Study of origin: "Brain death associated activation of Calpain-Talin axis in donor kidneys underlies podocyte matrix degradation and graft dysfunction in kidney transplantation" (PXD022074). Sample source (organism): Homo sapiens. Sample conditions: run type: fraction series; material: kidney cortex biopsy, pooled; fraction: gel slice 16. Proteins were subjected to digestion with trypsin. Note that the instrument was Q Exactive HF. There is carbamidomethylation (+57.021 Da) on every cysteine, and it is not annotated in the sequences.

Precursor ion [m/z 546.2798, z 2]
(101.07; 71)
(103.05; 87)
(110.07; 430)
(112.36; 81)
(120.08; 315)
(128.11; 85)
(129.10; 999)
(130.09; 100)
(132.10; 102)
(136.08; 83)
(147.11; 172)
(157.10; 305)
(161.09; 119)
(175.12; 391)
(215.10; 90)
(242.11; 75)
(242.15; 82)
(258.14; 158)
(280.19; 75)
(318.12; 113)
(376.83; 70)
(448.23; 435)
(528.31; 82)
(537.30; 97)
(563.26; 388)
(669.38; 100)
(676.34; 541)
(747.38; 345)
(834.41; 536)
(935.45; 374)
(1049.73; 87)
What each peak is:
175.12	y1 +R
448.23	y3 +LC
563.26	y4 +D
676.34	y5 +I
747.38	y6 +A
834.41	y7 +S
935.45	y8 +T
157.10	b2 +GV
258.14	b3 +T
318.12	y2-NH3
129.10	a2
Best match: GVTSAIDLCR [almost certain, 99%]
Species: Homo sapiens | Precursor neutral mass: 1090.545 Da | Residues whose order the peaks leave open: G1-V2, L8-C9